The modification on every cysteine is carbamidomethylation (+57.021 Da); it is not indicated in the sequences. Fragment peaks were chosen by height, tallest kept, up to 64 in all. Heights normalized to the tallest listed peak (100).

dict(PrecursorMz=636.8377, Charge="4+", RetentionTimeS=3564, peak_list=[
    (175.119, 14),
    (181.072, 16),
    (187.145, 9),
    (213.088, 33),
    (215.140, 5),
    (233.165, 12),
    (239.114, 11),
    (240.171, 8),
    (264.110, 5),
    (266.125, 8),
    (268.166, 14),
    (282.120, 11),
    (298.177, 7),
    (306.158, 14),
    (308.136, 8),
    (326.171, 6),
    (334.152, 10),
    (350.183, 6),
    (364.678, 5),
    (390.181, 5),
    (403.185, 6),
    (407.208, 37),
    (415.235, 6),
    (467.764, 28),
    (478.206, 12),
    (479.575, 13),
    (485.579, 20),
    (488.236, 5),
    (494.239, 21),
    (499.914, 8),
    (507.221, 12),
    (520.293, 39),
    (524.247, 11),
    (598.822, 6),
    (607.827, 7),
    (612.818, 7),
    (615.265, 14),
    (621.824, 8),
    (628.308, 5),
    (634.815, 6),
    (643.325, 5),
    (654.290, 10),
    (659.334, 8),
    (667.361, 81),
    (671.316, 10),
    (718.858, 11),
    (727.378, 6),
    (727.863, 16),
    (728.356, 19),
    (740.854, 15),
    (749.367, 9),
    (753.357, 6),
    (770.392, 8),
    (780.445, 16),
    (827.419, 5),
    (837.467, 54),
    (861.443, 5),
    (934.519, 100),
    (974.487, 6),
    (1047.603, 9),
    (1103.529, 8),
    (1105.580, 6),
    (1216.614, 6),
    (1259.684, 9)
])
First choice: (+43.01)-HTIEFVLHGAHPDIPGIFITMR, probability 90%
Modifications: carbamylation on the N-terminus
Formula: C117H178N32O30S
Theoretical neutral mass: 2543.3107 Da
Matched intensity: 64%
Cleavages seen: 15 of 21
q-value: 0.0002
Species: Candidatus Nitrospira
Measured neutral mass: 2543.322 Da
Order taken from the database: I3-E4, L7-H11, P12-D13
Explained peaks: [(934.52, "y8"), (667.36, "y5"), (837.47, "y7"), (520.29, "y4"), (407.21, "y3"), (213.09, "PD internal"), (467.76, "y8++"), (181.07, "b1"), (780.45, "y6"), (306.16, "y2"), (175.12, "y1"), (268.17, "IPG internal"), (282.12, "b2"), (524.25, "b4"), (671.32, "b5"), (1047.60, "y9"), (749.37, "b13++"), (1259.68, "y11"), (187.15, "TI-CO internal"), (770.39, "b6"), (499.91, "b13+++"), (266.13, "HGA internal"), (326.17, "PDI internal"), (403.19, "HGAH internal"), (415.24, "PGIF internal"), (264.11, "b2-H2O"), (643.33, "b11++"), (390.18, "y3-NH3"), (215.14, "TI internal")]

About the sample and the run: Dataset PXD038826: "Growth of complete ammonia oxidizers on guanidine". Sample from Candidatus Nitrospira inopinata. Protease: trypsin. Spectra from Q Exactive HF, fragmentation method HCD.